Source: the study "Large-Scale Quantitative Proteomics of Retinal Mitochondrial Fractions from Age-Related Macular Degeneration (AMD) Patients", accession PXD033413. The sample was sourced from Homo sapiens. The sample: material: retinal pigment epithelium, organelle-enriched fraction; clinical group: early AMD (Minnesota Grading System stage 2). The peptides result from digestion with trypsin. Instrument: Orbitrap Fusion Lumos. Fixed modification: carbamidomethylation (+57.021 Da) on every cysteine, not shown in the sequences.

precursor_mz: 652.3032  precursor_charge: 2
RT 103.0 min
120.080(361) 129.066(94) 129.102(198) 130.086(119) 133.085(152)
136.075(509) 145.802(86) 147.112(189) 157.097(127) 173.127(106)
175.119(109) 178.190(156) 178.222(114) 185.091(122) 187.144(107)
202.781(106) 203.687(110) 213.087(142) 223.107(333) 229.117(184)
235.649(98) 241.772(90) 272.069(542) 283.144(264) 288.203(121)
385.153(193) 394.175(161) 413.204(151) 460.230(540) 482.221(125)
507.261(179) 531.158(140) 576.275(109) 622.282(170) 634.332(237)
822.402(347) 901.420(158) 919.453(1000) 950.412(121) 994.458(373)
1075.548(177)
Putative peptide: [Gln->pyro-Glu]-QCLPSLDLSCK - very high
Mods: cyclisation to pyroglutamate on the N-terminus; Precursor mass error: -2.3 ppm; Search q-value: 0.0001; Protein match: DNA-dependent protein kinase catalytic subunit (PRKDC, P78527); Protein positions: 1498-1508; Taxon: Homo sapiens; Observed mass: 1302.592 Da; Stretches of unproven order: Q1-C2, S5-L6, S9-C10
Fragment ions:
  919.453 y8
  272.069 b2
  460.230 y8^2
  822.402 y7
  129.102 y1-H2O
  385.153 b3
  147.112 y1
  507.261 y4
  622.282 y5
  394.175 y3
  413.204 int PSLD
  130.086 y1-NH3